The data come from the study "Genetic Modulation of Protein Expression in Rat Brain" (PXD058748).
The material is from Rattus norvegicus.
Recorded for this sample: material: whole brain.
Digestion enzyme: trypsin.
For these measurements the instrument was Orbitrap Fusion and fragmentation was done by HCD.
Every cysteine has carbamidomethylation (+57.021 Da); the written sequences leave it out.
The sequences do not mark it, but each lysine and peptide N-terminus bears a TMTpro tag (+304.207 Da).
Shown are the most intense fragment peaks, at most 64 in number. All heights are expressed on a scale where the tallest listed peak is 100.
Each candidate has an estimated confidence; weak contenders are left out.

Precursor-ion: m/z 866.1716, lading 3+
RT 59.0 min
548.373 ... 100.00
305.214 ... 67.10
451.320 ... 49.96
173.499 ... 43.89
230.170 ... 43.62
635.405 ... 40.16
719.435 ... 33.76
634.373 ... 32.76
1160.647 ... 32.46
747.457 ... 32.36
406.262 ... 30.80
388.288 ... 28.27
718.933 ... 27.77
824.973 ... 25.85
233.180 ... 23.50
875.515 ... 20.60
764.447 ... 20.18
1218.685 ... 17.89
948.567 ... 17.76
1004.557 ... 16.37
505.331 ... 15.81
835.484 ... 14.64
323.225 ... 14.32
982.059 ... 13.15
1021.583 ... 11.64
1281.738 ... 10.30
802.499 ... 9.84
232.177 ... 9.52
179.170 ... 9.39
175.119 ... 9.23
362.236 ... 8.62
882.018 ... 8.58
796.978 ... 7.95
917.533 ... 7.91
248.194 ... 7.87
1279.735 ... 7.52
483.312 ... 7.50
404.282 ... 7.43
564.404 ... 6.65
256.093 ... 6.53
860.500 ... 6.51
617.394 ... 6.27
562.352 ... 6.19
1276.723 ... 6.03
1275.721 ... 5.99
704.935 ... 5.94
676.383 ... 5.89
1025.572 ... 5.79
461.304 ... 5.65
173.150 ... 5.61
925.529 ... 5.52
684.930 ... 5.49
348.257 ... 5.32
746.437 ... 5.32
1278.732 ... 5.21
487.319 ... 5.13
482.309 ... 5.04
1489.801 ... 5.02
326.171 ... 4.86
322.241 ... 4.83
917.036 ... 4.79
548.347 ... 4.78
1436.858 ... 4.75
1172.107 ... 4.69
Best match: TVELQEKPDLAESPK [almost certain, 99%]
Modifications: only the fixed ones
Protein match: Ribosomal RNA-processing protein 7 homolog A (Rrp7a, D4AE65)
Taxon: Rattus norvegicus
Neutral mass: 2595.493 Da
Ion assignments:
y2 548.373
intact tag 305.214
y1 451.320
y3 635.405
b7^2+ isotope 719.435
b3 634.373
y8 1160.647
b4 747.457
b1 406.262
b7^2+ 718.933
b9^2+ 824.973
b5 875.515
y4 764.447
y6 948.567
b6 1004.557
b2 505.331
y5 835.484
y9^2+ 796.978
b11^2+ isotope 917.533
parent-NH3^3+ 860.500
y3-H2O 617.394
internal EK 562.352
y11^2+ 925.529
y4-H2O 746.437
b2-H2O 487.319
internal PDL 326.171
b11^2+ 917.036
b7 1436.858